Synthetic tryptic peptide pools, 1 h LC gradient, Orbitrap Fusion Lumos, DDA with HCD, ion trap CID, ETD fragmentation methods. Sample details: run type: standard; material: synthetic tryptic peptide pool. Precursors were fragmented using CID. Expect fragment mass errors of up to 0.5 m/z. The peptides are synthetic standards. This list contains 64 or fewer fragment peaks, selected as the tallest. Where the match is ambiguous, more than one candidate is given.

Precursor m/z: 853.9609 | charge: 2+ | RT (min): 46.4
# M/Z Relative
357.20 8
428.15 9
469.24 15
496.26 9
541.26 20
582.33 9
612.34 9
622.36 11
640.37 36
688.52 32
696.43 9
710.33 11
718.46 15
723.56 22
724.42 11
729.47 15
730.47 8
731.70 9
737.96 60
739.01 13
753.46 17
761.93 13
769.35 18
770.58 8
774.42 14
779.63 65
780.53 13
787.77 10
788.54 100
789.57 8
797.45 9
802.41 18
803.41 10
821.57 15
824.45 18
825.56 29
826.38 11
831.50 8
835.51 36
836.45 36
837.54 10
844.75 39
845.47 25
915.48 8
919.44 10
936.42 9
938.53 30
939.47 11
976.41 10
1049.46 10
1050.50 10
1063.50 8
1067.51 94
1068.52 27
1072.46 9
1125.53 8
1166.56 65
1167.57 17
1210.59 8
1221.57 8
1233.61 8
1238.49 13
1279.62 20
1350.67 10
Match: ALGDALVENNQLHVTL [99%]
PTMs: none; Chemical formula: C74H123N21O25; Monoisotopic mass: 1705.8999 Da; Precursor error: +4.3 ppm; Cleavages seen: 13 of 15; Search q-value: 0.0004; Residues whose order the peaks leave open: A1-L2, G3-D4
Annotation: b4 357.20 | b5 428.15 | y4 469.24 | b6 541.26 | y5 582.33 | a7 612.34 | b7-H2O 622.36 | b7 640.37 | b13++ 688.52 | y6 710.33 | b14++ 737.96 | y14++ 761.93 | b8 769.35 | b15++ 788.54 | y7 824.45 | precursor-H2O++ 844.75 | y8 938.53 | y8 iso1 939.47 | y9-H2O 1049.46 | y9 1067.51 | y9 iso1 1068.52 | b11 1125.53 | y10 1166.56 | y10 iso1 1167.57 | a12 1210.59 | b12-NH3 1221.57 | b12 1238.49 | y11 1279.62 | y12 1350.67